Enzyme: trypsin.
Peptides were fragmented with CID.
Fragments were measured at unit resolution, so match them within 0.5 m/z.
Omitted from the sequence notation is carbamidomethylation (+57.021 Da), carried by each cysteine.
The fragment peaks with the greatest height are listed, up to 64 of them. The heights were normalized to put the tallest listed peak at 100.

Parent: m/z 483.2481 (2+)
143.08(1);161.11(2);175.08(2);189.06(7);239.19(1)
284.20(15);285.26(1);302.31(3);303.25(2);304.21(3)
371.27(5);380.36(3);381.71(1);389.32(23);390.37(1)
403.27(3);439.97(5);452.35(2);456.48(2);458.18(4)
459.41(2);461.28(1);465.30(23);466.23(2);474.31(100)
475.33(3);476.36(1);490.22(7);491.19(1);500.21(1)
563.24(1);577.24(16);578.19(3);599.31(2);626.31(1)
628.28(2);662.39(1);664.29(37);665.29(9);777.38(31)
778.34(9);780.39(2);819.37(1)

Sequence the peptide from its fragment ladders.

Precursor neutral mass is 964.482 Da (m/z 483.2481, charge state 2+).

y series, read from the C-terminus, starting from water plus a proton (19.018):
y1 175.08: +156.06 = R
y2 304.21: +129.13 = E
y3 403.27: +99.06 = V
y4 490.22: +86.95 = S
y5 577.24: +87.02 = S
y6 664.29: +87.05 = S
y7 777.38: +113.09 = L/I
Spacing between the final y ion and MH+: 188.11 = a gap that may be G + M, or S + T (this step gives no order)

Start at 1.007 (a proton) and follow the b series from the N-terminus:
b2 189.06: +188.05 = a gap that may be G + M, or S + T (this step gives no order)
b3 302.31: +113.25 = L/I
b? 563.24: +260.93 = a gap that may be C(+57.02) + T, or F + N, or M(+15.99) + N (this step gives no order)
(MH+ - H2O) less the final b ion: 384.24 = a gap of unknown composition

Partial sequence: [188.05 Da]LSSSVER. L = Leu or Ile.

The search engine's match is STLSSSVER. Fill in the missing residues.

ST weighs 188.080, for the gap of 188.05.
Its calculated mass is 964.483 Da, and the precursor gives 964.482.

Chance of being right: 99%
Explained peaks: [(175.08, "y1"), (304.21, "y2"), (403.27, "y3"), (490.22, "y4"), (577.24, "y5"), (664.29, "y6"), (777.38, "y7"), (439.97, "y8^2+"), (189.06, "b2"), (302.31, "b3"), (563.24, "b6"), (380.36, "y7-H2O^2+"), (284.20, "b3-H2O"), (371.27, "b4-H2O"), (458.18, "b5-H2O"), (161.11, "a2"), (389.32, "y7^2+ or b4"), (474.31, "parent-H2O^2+"), (491.19, "y4 isotope"), (578.19, "y5 isotope"), (665.29, "y6 isotope"), (778.34, "y7 isotope")]